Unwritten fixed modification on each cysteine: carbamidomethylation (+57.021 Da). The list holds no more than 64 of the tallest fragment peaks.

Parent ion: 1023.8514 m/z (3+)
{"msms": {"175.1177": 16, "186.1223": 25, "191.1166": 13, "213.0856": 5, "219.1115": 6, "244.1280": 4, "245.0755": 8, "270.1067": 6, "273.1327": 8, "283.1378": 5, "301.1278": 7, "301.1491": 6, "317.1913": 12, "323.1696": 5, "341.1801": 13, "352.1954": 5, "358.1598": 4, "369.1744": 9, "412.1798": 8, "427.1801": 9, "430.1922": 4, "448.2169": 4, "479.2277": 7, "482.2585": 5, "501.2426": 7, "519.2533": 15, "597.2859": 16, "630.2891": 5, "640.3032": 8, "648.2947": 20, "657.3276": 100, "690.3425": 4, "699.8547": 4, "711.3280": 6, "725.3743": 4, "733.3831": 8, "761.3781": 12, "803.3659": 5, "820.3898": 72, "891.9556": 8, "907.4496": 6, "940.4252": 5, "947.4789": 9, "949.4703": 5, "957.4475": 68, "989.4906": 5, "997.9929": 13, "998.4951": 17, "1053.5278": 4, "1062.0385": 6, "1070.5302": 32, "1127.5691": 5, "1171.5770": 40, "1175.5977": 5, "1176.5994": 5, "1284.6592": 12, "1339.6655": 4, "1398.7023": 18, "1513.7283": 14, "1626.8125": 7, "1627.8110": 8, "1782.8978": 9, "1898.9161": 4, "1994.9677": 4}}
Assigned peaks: y1 +R 175.12 | y3 +AA 317.19 | y6 +PNE 657.33 | y7 +Y 820.39 | y8 +H 957.45 | y8++ 479.23 | y9 +L 1070.53 | y10 +T 1171.58 | y11 +L 1284.66 | y12 +N 1398.70 | y12++ 699.85 | y13 +D 1513.73 | y14 +L 1626.81 | y16 +GV 1782.90 | y16++ 891.96 | y17++ +N(deam) 949.47 | y18 +P 1994.97 | y18++ 997.99 | y19++ +K 1062.04 | b2 +AF 219.11 | b5 +GKD 519.25 | b6 +E 648.29 | b7 +I 761.38 | b9 +SV 947.48 | y6-NH3 640.30 | y7-NH3 803.37 | y8-NH3 940.43 | y19-NH3++ 1053.53 | b5-H2O 501.24 | b6-H2O 630.29 | a2 191.12 | a7 733.38 | int. GK 186.12 | int. PN(deam) 213.09 | int. KD 244.13 | int. DE 245.08 | int. PN(deam)G 270.11 | int. HY-CO 273.13 | int. HY 301.13 | int. GKD 301.15 | int. KPN(deam) 341.18 | int. TLH 352.20 | int. DEI 358.16 | int. PN(deam)GV 369.17 | int. PNEA 412.18 | int. GKDE 430.19 | int. FGKD 448.22 | int. PN(deam)GVL 482.26 | int. PN(deam)GVLD 597.29 | y18++ iso1 998.50 | y14 iso1 1627.81
Putative peptide: AFGKDEISVKPN(deam)GVLDNLTLHYPNEAAR
How sure: 99%
Elemental formula: C136H213N37O44 | Precursor mass error: -7.9 ppm | Intensity explained: 91% | Bond coverage: 19 of 27 | Protein's organism: Flavobacterium johnsoniae | Neutral mass: 3068.532 Da | Order not fixed by the main ion series: A1-F2, G3-D5, S8-V9, G13-V14, P23-E25

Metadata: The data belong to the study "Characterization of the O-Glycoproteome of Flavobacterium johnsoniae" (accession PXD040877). Source species: Flavobacterium johnsoniae UW101. The sample: strain: UW101; material: soluble fraction; extract: SDS-PAGE gel bands, trypsin digest. Digestion of the proteins employed trypsin. Analysis was carried out on Orbitrap Fusion Lumos.